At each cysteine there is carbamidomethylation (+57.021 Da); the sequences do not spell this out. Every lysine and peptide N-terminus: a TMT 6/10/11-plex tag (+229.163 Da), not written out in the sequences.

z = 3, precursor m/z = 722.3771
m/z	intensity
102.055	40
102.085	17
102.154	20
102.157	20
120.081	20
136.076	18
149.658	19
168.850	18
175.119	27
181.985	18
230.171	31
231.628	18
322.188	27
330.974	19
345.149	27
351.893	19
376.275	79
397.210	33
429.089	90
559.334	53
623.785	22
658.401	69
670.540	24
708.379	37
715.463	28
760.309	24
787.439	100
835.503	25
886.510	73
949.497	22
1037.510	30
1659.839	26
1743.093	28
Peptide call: SLEVEVLEDDVSAVEFR
Assignment confidence: confident
Monoisotopic mass: 2164.1102 Da
Mass error: -0.4 ppm
Source protein: Nodal modulator 1 (Nomo1, D3ZSA9)
Location: 562-578
Taxon: Rattus norvegicus
Residues the ladder does not order: S1-E3, L7-E8, D9-V11, S12-E15
What each peak is: 175.119: y1 | 322.188: y2 | 708.379: y6 | 1037.510: y9 | 559.334: b3 | 658.401: b4 | 787.439: b5 | 886.510: b6 | 102.055: imm. E | 120.081: imm. F | 230.171: intact tag

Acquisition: Species sampled: Rattus norvegicus. RIPA lysis, TCEP reduction, iodoacetamide alkylation, methanol/chloroform precipitation, trypsin/LysC digestion, TMT10plex labelling and pooling, TiO2 phosphopeptide enrichment; nano RP-LC MS/MS on an LTQ Orbitrap Elite with C18 PepMap columns. Recorded for this sample: strain: INS-1E; material: cell lysate; medium: Krebs-Ringer bicarbonate HEPES buffer; multiplexed conditions: high glucose 16.7 mM and low glucose 2.5 mM at 5, 30 and 60 min. Protease used: trypsin. Tandem mass spectra were obtained on LTQ Orbitrap Elite.